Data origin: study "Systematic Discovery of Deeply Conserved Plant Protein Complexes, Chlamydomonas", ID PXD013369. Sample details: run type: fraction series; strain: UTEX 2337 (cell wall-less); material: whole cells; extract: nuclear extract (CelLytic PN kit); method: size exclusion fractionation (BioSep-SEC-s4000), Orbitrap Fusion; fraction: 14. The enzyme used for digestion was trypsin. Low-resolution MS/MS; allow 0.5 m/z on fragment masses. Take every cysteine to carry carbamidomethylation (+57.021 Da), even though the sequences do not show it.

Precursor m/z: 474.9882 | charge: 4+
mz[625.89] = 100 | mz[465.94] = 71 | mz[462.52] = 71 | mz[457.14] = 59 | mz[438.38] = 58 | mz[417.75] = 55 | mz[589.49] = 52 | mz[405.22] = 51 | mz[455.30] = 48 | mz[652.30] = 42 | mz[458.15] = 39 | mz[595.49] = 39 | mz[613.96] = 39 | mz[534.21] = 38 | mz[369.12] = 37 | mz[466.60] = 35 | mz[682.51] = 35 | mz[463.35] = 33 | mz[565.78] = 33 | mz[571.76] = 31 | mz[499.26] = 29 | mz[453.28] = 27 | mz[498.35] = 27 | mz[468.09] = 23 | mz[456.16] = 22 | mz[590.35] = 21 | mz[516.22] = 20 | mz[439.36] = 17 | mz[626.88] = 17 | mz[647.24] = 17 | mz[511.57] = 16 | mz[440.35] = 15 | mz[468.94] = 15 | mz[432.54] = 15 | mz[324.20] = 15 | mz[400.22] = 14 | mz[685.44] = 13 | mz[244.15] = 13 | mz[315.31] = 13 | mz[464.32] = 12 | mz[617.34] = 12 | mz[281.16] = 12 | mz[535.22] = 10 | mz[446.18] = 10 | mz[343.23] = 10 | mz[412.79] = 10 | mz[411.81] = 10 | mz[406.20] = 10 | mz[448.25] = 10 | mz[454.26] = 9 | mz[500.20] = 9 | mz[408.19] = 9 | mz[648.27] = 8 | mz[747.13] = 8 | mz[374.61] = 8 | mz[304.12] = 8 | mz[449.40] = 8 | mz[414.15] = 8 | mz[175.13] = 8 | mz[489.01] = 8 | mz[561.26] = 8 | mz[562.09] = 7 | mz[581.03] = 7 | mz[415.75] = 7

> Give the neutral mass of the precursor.
Neutral mass = 4 × (m/z − 1.00728) = 1895.924 Da.

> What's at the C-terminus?
Arginine [R].

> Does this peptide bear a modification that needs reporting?
No, none to report.

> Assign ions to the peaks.
175.13 -> y1; 304.12 -> y2; 405.22 -> y3; 406.20 -> y3 isotope; 417.75 -> b11 3+; 489.01 -> y8 2+; 516.22 -> y4-H2O; 534.21 -> y4; 535.22 -> y4 isotope; 561.26 -> b10 2+; 571.76 -> y14 3+; 595.49 -> y15 3+; 625.89 -> b11 2+; 647.24 -> y5; 648.27 -> y5 isotope; 682.51 -> b12 2+; 747.13 -> b13 2+

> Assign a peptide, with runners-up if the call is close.
LAEHLDKNEAELETER
Posterior probability: 0.99

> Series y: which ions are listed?
y1, y2, y3, y4, y5, y8, y14 and y15.

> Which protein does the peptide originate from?
Uncharacterized protein (CHLRE_06g255100v5, A0A2K3DMB8), residues 507 to 522.

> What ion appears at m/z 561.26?
For m/z 561.26, the assignment is b10 2+: the first 10 residues (LAEHLDKNEA), charge 2+.

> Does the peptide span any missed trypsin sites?
1 found, after K7.